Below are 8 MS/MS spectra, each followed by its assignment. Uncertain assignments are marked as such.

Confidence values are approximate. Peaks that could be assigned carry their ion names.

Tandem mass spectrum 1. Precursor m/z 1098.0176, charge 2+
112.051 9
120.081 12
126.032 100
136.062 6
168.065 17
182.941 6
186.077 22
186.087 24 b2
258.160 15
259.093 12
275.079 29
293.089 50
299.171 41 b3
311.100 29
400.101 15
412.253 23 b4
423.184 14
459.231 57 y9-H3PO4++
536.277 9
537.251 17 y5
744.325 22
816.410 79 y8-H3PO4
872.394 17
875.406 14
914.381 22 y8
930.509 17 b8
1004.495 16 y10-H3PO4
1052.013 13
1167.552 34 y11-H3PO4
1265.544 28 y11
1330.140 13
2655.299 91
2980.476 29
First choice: ANILYNQIYSTPS(ph)ISDSTK
Match confidence: 0.80
Close rivals: other - 0.20
Neutral mass: 2194.021 Da

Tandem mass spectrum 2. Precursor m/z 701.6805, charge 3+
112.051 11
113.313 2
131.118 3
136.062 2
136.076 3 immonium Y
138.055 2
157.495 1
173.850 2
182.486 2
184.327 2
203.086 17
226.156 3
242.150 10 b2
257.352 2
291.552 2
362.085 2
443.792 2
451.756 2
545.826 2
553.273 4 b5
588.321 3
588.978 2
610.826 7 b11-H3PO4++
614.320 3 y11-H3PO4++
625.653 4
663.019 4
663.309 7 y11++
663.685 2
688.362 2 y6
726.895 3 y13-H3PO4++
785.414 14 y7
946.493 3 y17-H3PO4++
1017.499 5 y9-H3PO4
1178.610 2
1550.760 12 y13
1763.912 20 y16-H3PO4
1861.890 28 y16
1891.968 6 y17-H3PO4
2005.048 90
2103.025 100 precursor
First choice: IQSSHPKPLYS(ph)PTEVSPR
Match confidence: 0.90
Neutral mass: 2102.020 Da

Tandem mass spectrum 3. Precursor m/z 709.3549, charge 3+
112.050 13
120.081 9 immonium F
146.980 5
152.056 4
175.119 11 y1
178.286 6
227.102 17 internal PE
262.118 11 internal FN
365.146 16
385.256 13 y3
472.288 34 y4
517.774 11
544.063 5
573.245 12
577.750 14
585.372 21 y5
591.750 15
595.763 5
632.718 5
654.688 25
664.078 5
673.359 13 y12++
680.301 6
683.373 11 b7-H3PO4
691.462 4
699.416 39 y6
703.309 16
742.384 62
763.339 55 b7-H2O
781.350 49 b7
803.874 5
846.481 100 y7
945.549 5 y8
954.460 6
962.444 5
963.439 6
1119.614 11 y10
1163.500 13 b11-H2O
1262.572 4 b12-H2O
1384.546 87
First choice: KVS(ph)ADSIPESSVFNISPLR
Match confidence: 0.90
Close rivals: KVSADS(ph)IPESSVFNISPLR - 0.10
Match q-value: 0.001
Neutral mass: 2125.043 Da

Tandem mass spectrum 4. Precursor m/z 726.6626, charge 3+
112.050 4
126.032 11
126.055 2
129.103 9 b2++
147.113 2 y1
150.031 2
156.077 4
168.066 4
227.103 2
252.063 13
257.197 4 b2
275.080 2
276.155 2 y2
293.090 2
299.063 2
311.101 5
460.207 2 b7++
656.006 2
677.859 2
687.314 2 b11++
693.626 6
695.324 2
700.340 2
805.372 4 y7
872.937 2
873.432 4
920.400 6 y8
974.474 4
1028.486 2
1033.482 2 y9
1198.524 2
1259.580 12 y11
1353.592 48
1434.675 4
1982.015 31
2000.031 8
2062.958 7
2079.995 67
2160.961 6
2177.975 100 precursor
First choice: KKS(ph)S(ph)VTKPELDNSAQEEK
Match confidence: 0.40
Close rivals: KKS(ph)SVT(ph)KPELDNSAQEEK - 0.30; KKSS(ph)VT(ph)KPELDNSAQEEK - 0.20
Neutral mass: 2176.966 Da

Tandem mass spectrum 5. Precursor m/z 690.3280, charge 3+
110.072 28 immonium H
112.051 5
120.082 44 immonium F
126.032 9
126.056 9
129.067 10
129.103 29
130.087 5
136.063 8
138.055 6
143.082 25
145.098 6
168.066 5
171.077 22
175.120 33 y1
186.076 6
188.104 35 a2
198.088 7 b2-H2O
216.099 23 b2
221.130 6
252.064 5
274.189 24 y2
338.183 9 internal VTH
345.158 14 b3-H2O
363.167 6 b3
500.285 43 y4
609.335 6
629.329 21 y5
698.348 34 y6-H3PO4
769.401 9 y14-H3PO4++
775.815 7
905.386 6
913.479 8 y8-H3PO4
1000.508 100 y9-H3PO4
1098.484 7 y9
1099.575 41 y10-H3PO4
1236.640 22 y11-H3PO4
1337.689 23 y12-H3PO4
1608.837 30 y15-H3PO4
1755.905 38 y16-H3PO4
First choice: NTFATVTHVSSKS(ph)EPEVR
Match confidence: 0.90
Close rivals: NTFATVTHVSS(ph)KSEPEVR - 0.05
Neutral mass: 2067.962 Da

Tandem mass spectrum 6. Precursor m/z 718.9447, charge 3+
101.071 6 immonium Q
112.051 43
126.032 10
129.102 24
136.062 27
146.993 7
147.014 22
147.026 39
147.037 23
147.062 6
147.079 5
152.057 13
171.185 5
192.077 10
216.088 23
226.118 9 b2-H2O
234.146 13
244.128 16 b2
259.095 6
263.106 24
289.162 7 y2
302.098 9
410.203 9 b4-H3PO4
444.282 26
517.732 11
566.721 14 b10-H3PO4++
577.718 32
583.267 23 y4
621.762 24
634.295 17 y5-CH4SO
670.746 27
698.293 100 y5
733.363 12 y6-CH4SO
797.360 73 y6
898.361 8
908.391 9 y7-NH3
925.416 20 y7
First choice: KDPS(ph)PTNS(ph)NEQVDFM(ox)NR
Match confidence: 0.60
Close rivals: KDPS(ph)PT(ph)NSNEQVDFM(ox)NR - 0.25; KDPSPT(ph)NS(ph)NEQVDFM(ox)NR - 0.05
Neutral mass: 2153.812 Da

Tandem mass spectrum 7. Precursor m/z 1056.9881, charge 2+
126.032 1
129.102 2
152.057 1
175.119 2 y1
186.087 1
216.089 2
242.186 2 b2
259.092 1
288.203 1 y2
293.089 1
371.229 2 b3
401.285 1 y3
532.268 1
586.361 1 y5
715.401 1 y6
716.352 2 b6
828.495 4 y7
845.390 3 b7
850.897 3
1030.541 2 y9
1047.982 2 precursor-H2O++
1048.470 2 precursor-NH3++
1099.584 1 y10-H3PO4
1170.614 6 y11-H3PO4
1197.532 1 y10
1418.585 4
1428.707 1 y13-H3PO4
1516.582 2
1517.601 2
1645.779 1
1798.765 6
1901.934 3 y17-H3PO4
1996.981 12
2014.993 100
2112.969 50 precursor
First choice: LKESEEEAS(ph)SDLENALIR
Match confidence: 0.85
Close rivals: LKESEEEASS(ph)DLENALIR - 0.15
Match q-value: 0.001
Neutral mass: 2111.962 Da

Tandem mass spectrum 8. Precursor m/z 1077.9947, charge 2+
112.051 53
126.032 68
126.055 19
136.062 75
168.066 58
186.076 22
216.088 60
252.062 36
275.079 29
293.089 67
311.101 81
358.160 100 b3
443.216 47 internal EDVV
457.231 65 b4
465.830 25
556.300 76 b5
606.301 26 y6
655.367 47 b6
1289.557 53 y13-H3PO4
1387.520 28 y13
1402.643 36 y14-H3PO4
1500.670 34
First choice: IEDVVVINDDGNS(ph)VSGEVSK
Match confidence: 0.65
Close rivals: IEDVVVINDDGNSVS(ph)GEVSK - 0.15; IEDVVVINDDGNSVSGEVS(ph)K - 0.10
Neutral mass: 2153.975 Da

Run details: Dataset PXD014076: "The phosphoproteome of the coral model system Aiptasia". The biological source of the sample is Exaiptasia diaphana. The proteins were cleaved with trypsin. Multiply charged fragments may be listed at their singly charged m/z, since the data were charge-deconvoluted.